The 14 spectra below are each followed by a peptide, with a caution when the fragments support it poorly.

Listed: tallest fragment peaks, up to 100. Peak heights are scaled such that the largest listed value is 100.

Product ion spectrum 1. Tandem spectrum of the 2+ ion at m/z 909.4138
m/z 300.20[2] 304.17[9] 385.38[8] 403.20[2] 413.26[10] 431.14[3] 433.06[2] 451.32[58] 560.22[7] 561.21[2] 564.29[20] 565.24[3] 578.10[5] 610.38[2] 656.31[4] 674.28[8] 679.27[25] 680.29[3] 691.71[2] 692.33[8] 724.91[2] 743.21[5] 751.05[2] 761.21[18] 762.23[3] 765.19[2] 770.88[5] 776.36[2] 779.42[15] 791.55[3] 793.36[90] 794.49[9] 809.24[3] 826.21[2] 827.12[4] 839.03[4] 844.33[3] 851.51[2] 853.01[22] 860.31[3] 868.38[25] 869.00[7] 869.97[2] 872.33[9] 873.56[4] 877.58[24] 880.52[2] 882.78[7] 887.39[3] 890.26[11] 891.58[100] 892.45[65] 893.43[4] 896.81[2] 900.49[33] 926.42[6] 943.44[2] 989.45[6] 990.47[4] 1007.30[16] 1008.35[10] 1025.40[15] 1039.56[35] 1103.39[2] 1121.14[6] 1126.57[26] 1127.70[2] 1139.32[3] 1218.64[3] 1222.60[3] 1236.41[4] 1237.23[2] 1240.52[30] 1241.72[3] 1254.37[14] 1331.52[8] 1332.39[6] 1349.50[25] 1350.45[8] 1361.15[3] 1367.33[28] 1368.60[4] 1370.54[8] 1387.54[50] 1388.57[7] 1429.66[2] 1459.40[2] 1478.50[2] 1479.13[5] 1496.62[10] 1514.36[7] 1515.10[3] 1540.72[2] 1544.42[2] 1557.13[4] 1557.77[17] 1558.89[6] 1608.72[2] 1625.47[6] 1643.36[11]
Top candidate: SK(ox)SDEQQRDYLM(ox)ER with an M+1 precursor (confidence 0.55) or DDLSFC(cam)QEMKFRNK (confidence 0.05)
The fragments do not clearly separate these candidates.
Peak annotations, assuming the first: 304.17 (y2), 451.32 (y3), 564.29 (y4), 565.24 (y4 13C), 674.28 (b6-NH3), 692.33 (y10 2+), 793.36 (y12 2+), 1126.57 (y8), 1127.70 (y8 13C), 1254.37 (y9), 1349.50 (b11-NH3), 1350.45 (b11-NH3 13C), 1496.62 (b12-NH3)

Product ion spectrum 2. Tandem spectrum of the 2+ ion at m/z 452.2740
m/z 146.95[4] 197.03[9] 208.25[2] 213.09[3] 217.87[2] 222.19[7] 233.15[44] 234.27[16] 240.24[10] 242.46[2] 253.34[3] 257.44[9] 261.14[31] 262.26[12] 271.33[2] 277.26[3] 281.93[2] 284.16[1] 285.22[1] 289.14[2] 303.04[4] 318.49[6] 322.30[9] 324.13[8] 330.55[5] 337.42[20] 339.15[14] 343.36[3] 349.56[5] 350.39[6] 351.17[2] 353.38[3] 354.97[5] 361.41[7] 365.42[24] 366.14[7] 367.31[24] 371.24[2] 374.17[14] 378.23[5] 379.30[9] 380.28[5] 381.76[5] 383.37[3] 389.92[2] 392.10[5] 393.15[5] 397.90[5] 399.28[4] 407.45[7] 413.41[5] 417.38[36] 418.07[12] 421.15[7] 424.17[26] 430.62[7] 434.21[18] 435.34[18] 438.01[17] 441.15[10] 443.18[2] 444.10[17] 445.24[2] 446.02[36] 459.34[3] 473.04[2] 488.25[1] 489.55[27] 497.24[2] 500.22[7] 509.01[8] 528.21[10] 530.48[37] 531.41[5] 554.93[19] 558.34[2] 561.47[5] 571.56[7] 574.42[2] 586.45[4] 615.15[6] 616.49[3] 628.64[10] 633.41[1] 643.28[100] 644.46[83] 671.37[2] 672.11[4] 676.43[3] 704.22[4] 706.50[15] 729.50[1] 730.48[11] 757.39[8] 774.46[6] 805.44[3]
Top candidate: FILIQNR (confidence 0.60)
Peak annotations: 233.15 (a2), 261.14 (b2), 289.14 (y2), 322.30 (y5 2+), 374.17 (b3), 417.38 (y3), 530.48 (y4), 531.41 (y4 13C), 643.28 (y5), 729.50 (b6)

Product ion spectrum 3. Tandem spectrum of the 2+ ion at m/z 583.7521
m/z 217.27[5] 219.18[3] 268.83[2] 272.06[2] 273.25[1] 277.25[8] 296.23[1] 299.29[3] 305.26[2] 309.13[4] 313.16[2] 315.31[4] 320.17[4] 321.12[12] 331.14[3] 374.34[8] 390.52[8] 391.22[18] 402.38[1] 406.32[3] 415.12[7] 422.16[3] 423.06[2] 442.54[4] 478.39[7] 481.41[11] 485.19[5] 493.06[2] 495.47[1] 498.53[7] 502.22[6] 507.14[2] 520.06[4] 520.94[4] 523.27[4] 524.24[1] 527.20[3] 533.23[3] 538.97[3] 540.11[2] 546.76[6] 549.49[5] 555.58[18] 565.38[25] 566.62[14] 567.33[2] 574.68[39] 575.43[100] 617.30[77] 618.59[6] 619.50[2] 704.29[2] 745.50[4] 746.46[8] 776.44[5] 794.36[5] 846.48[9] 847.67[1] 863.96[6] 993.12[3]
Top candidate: unassigned

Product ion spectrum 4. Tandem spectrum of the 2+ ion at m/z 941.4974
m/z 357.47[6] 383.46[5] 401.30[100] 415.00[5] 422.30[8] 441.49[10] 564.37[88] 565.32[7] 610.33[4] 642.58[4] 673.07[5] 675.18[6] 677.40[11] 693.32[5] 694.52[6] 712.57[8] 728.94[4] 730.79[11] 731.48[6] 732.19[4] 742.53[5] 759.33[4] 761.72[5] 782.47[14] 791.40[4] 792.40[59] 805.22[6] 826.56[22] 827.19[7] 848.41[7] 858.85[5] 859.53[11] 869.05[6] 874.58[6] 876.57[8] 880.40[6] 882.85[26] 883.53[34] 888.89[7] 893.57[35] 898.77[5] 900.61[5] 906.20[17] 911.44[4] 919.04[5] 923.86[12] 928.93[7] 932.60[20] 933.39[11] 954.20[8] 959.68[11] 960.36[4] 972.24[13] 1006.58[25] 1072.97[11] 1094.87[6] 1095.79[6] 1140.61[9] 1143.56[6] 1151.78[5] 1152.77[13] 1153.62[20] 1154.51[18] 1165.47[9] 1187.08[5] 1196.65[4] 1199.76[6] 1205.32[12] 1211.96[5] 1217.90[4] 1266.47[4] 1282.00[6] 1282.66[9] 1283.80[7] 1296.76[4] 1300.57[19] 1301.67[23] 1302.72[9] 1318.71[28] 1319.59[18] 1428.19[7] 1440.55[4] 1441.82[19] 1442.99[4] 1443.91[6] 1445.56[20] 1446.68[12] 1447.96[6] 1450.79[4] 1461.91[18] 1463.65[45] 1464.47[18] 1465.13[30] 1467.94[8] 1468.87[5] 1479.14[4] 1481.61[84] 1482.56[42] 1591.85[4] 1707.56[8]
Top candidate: no peptide assigned

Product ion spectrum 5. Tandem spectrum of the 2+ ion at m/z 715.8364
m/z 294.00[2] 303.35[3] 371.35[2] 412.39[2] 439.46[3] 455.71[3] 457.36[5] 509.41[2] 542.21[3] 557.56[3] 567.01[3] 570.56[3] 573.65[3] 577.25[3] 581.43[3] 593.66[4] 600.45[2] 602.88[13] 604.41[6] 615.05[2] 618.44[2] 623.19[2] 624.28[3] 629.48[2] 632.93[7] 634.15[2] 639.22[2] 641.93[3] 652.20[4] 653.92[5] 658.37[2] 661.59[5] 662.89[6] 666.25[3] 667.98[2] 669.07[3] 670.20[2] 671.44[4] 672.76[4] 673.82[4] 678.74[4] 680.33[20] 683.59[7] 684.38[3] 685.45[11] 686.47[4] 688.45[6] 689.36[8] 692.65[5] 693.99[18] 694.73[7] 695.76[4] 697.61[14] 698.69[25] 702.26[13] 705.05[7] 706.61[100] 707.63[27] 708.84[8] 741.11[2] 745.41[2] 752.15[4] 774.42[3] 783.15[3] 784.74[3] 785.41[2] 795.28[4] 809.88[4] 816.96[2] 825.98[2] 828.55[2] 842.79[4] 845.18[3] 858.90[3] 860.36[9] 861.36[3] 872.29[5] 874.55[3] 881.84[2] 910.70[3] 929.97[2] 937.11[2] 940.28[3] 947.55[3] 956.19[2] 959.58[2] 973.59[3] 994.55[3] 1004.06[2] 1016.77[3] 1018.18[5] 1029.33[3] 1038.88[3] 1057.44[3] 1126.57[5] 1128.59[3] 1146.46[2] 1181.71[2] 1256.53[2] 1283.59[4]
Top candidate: none found

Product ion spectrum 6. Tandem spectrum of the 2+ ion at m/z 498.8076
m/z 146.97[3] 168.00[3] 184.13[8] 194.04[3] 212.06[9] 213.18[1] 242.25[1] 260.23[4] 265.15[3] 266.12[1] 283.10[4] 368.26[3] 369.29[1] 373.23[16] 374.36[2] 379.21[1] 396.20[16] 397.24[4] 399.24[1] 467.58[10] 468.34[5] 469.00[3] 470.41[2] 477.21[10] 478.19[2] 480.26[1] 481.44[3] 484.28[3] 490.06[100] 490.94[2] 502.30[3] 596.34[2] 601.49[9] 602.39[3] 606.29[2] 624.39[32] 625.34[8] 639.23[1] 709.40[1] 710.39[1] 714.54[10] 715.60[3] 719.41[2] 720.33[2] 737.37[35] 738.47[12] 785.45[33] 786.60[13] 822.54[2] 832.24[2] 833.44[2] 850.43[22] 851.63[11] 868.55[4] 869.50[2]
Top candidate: GNLP(ox)LLLP(ox)K (confidence 0.55) or SLFYLLLK (confidence 0.05)
Peak annotations, assuming the first: 146.97 (y1), 260.23 (y2), 373.23 (y3), 374.36 (y3 13C), 490.06 (prec-H2O 2+), 624.39 (b6), 625.34 (b6 13C), 719.41 (b7-H2O), 737.37 (b7), 738.47 (b7 13C), 850.43 (b8), 851.63 (b8 13C)

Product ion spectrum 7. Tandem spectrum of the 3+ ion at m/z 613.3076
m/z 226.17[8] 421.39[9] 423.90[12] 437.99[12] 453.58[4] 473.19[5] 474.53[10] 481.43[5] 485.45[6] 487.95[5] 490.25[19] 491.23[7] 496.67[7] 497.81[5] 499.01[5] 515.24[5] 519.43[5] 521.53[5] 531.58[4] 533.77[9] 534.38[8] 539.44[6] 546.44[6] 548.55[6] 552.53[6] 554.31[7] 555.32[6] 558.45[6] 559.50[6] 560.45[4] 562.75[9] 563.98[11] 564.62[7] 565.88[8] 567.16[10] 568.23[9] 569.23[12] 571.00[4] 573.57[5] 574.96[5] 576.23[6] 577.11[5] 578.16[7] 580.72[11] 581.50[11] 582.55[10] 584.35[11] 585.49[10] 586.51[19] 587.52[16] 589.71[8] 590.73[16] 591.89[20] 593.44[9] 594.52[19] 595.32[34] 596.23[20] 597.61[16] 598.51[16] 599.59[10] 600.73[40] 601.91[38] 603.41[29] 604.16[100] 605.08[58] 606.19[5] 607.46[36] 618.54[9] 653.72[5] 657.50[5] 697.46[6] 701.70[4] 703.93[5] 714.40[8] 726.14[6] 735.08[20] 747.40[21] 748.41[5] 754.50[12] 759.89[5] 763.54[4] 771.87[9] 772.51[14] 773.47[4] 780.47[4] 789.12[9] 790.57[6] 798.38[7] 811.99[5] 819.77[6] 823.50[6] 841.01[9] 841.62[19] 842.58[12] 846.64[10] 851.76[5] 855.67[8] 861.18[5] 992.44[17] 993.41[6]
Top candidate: unassigned

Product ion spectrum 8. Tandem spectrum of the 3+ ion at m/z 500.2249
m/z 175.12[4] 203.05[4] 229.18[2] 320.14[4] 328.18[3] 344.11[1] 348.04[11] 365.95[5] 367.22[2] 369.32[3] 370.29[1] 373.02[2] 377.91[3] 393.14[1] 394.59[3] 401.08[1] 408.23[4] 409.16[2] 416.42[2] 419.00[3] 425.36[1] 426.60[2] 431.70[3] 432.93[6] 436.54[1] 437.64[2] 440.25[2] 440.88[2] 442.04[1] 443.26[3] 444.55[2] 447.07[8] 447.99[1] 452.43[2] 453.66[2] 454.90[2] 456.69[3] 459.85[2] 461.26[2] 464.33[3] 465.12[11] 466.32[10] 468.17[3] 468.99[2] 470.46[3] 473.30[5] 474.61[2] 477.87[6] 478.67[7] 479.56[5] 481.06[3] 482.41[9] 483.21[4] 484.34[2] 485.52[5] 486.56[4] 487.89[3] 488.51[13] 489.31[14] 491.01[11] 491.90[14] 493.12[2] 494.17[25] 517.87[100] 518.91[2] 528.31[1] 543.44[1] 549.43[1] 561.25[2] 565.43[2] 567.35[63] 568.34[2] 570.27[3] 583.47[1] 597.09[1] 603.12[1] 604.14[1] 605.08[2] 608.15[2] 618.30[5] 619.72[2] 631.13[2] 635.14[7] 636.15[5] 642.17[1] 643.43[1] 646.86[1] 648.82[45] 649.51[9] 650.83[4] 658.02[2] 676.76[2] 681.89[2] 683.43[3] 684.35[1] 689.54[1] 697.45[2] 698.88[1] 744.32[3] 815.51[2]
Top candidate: (ac)-C(cam)SSSALNK(ox)AGDSSR with an M+1 precursor (confidence 0.50)
Peak annotations: 203.05 (b1), 447.07 (y4-NH3 or b4-NH3), 482.41 (y9 2+), 489.31 (b9 2+), 494.17 (prec-H2O 3+), 517.87 (y10 2+ or b10 2+)

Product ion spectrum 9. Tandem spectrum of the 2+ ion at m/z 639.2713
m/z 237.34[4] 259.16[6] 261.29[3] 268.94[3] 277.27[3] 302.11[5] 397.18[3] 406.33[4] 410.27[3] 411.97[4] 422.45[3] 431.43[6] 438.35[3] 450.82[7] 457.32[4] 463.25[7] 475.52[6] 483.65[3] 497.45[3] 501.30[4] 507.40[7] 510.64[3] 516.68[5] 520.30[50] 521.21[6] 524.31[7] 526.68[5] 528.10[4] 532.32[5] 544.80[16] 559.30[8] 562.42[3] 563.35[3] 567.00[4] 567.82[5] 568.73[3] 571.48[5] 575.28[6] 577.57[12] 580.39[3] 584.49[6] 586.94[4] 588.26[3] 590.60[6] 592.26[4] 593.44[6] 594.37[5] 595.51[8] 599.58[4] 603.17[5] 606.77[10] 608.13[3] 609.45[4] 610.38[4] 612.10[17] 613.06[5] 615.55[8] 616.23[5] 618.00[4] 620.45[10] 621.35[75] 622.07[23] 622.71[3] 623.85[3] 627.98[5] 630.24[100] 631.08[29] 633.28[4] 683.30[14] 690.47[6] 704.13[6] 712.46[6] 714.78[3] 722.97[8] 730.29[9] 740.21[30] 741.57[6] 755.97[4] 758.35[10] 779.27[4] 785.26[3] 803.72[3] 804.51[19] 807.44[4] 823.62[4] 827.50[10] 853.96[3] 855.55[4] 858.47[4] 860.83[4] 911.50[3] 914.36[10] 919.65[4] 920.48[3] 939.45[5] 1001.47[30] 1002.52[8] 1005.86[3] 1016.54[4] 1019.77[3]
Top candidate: unidentified

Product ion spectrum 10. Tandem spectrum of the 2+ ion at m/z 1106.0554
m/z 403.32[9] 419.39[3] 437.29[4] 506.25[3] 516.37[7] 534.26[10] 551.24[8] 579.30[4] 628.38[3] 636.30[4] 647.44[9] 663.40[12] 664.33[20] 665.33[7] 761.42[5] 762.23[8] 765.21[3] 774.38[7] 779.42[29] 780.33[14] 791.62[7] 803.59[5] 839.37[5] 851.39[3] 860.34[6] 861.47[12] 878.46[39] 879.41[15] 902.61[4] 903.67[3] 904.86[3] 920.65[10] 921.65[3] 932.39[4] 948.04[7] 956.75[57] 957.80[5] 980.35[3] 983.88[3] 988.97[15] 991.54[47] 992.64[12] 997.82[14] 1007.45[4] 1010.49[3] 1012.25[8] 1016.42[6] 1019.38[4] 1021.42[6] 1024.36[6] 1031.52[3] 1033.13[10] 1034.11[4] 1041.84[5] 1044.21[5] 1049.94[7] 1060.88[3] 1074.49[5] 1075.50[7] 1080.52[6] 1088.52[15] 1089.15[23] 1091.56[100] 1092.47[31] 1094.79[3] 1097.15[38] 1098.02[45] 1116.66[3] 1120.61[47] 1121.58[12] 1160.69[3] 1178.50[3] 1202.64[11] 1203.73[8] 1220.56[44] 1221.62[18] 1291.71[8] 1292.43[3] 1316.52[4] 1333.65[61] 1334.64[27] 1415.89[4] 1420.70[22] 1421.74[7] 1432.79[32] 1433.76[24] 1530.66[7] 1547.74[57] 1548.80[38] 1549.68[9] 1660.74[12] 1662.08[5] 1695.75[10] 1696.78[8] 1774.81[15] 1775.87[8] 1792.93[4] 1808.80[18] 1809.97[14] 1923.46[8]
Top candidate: QLQT(ph)P(ox)KEKAQALEDLAGFK (confidence 0.98)
Backbone bonds with an ion: 4 of 18
Peak annotations: 534.26 (b4-NH3), 551.24 (b4), 636.30 (a5), 664.33 (b5), 665.33 (b5 13C), 761.42 (y7-H2O), 774.38 (b6-H2O), 779.42 (y7), 780.33 (y7 13C), 1031.52 (b8-H2O), 1033.13 (b18 2+ or y18-H2O 2+), 1074.49 (y10-NH3), 1091.56 (y10), 1092.47 (y10 13C), 1097.15 (prec-H2O 2+), 1098.02 (prec-NH3 2+), 1120.61 (b9), 1121.58 (b9 13C), 1291.71 (a11), 1432.79 (b12), 1433.76 (b12 13C), 1547.74 (y14), 1548.80 (y14 13C)

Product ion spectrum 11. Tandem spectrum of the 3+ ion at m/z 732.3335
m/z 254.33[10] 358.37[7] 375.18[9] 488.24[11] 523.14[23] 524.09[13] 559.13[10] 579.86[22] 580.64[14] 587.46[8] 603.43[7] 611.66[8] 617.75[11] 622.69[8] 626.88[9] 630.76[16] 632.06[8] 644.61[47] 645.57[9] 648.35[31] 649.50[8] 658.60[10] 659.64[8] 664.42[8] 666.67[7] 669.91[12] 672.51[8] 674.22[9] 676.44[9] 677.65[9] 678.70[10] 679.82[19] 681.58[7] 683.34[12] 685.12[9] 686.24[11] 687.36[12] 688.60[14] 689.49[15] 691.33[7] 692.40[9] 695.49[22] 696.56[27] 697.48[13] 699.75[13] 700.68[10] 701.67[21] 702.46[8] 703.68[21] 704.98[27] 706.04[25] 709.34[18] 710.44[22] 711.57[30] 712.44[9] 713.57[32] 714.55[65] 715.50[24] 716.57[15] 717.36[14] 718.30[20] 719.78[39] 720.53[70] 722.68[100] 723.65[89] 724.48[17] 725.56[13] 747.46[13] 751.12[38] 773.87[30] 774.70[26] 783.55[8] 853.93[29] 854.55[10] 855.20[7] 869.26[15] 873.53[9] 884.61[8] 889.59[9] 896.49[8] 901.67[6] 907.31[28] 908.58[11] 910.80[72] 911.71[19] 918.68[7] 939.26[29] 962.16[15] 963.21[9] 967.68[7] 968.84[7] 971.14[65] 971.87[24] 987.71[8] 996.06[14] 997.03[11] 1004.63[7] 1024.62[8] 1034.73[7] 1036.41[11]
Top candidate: RPHETGGYM(ox)LEC(cam)VC(cam)LGNGK with an M+1 precursor (confidence 0.90) or RP(ox)HETGGYMLEC(cam)VC(cam)LGNGK with an M+1 precursor (confidence 0.05)
These differ only in where the modification sits.
Backbone bonds with an ion: 10 of 18
Peak annotations, assuming the first: 375.18 (y4), 488.24 (y5), 523.14 (b9 2+), 579.86 (b10 2+), 603.43 (b5-H2O), 644.61 (b11 2+), 648.35 (y6), 649.50 (y6 13C), 747.46 (y7), 773.87 (b13 2+), 853.93 (b14 2+), 907.31 (y8), 910.80 (b15 2+), 971.14 (y17 2+), 996.06 (b17 2+), 1024.62 (b18 2+), 1036.41 (y9)

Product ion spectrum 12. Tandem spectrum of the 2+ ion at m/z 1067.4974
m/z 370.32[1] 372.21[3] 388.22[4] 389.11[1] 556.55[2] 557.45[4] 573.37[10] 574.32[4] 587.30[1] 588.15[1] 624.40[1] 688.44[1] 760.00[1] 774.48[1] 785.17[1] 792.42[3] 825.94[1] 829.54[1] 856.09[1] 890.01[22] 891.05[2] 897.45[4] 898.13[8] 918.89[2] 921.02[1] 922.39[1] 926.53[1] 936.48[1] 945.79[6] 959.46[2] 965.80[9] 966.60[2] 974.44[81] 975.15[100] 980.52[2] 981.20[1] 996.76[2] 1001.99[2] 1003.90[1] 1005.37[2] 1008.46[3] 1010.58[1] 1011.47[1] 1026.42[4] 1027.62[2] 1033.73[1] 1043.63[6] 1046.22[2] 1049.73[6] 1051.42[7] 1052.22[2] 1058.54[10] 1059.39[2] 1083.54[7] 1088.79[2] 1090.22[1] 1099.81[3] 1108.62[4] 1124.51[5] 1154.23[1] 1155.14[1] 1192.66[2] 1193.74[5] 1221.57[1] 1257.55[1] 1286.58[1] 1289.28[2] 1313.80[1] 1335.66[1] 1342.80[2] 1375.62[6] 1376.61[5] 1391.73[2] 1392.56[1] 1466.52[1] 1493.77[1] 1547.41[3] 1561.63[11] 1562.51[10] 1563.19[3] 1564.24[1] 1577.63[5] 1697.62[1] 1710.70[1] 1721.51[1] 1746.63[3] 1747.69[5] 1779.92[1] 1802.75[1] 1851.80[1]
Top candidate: none found

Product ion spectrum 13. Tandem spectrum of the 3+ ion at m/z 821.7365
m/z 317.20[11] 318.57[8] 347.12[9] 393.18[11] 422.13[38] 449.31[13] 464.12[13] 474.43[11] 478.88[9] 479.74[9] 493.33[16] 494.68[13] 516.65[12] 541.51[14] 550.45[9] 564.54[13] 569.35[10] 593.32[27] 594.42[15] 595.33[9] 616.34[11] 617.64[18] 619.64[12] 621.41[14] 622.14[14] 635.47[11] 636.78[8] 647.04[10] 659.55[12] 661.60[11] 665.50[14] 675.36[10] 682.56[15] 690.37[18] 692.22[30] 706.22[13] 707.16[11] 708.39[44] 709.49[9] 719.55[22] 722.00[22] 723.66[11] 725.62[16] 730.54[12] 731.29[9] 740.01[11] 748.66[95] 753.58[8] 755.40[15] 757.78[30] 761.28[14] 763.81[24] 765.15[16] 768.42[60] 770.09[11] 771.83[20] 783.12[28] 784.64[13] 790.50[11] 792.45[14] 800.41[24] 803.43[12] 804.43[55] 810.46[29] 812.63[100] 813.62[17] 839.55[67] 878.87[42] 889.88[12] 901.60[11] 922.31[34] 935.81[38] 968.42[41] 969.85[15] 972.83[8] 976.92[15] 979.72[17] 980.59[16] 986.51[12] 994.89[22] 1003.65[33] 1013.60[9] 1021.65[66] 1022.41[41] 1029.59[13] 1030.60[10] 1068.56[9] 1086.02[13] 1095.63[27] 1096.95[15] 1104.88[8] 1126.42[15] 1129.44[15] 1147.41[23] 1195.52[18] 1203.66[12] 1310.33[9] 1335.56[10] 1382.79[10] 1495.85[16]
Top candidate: AVTGYTDPYTGQQISLFQAMQK(ox) (confidence 0.99)
Backbone bonds with an ion: 8 of 21
Peak annotations: 422.13 (y3), 493.33 (y4), 593.32 (b6), 621.41 (y5), 692.22 (b13 2+), 708.39 (b7), 709.49 (b7 13C), 748.66 (y13 2+ or b14 2+), 768.42 (y6), 839.55 (b16-H2O 2+), 878.87 (y15 2+), 922.31 (b17 2+), 935.81 (y16 2+), 968.42 (b9 or y8), 1021.65 (b19 2+), 1126.42 (b11), 1495.85 (y13 or b14)

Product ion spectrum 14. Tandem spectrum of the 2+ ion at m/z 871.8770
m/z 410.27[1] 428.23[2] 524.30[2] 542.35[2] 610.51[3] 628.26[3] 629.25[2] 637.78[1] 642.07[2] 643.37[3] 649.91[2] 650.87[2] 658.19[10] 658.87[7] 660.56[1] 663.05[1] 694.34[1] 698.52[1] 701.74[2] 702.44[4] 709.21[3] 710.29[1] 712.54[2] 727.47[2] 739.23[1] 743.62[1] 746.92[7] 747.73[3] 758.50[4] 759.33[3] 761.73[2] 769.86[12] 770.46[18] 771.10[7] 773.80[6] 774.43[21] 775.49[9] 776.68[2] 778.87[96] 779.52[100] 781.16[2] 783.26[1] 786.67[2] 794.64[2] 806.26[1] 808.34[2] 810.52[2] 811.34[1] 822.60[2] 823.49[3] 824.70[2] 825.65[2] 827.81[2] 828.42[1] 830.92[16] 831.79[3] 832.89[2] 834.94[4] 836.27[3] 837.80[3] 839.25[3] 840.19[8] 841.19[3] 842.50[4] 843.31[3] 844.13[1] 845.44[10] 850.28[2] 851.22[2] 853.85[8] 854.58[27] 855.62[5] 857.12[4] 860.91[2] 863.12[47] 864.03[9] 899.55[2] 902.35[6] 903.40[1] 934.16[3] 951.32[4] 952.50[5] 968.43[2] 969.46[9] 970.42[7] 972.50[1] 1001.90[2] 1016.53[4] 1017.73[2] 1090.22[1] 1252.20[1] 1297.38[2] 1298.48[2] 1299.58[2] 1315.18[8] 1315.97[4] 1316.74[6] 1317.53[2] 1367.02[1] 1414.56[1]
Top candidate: no confident match

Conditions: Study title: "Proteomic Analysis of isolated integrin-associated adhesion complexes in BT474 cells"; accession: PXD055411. The material is from Homo sapiens. Integrin-associated adhesion complexes were isolated from HER2-positive BT474 breast cancer cells plated on different extracellular matrix substrates (fibronectin, collagen, latency-associated peptide) and analysed by proteomics. The study relates to adhesion and receptor trafficking in the context of trastuzumab response, with repeated independent experiments each run as several fractions. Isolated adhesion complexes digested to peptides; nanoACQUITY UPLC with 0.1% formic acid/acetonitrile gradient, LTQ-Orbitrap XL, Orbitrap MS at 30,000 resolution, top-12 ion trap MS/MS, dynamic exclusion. Expect fragment mass errors of up to 0.5 m/z.